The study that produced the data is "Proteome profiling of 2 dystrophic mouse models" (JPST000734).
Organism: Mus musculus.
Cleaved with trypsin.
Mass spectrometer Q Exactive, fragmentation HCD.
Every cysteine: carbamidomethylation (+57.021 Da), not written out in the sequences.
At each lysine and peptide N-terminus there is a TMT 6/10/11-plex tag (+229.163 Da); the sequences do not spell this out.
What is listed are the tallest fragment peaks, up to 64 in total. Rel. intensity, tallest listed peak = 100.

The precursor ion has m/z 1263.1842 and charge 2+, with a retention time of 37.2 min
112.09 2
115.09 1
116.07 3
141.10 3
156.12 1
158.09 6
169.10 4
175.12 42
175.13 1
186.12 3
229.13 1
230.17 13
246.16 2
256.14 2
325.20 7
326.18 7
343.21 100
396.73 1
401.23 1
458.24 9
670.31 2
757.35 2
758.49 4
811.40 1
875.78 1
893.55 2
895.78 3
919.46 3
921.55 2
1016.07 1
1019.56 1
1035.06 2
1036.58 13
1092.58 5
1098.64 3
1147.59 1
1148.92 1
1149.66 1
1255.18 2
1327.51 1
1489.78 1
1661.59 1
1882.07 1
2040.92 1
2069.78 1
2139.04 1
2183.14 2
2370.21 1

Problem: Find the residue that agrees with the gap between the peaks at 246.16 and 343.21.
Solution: Observed difference: 97.05. Matching residue: proline (P). Residue mass: 97.05.

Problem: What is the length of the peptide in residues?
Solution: 16 residues in total.

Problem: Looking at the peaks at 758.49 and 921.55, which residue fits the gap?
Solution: Taking the difference yields 163.06, in agreement with tyrosine (Y), residue mass 163.06.

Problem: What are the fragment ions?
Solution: y(1) +R (175.12); y(2) +A (246.16); y(3) +P (343.21); y(4) +D (458.24); y(6) +PD (670.31); y(7) +S (757.35); y(11) (1489.78); b(2) +NG (401.23); b(3) +K (758.49); b(4) +Y (921.55); b(5) +D (1036.58); b(6) +L (1149.66); b(13) (2183.14); y(1)-NH3 (158.09); y(2)-NH3 (229.13); y(3)-H2O (325.20); y(3)-NH3 (326.18); b(5)-NH3 (1019.56); a(4) (893.55); internal PA-CO (141.10); internal PA (169.10); imm R-NH3 (112.09); cleaved tag (230.17)

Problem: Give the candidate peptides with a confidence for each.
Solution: NGKYDLDFKSPDDPAR
Reliability: high, 99%

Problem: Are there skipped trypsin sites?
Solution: 2: after K3 and K9.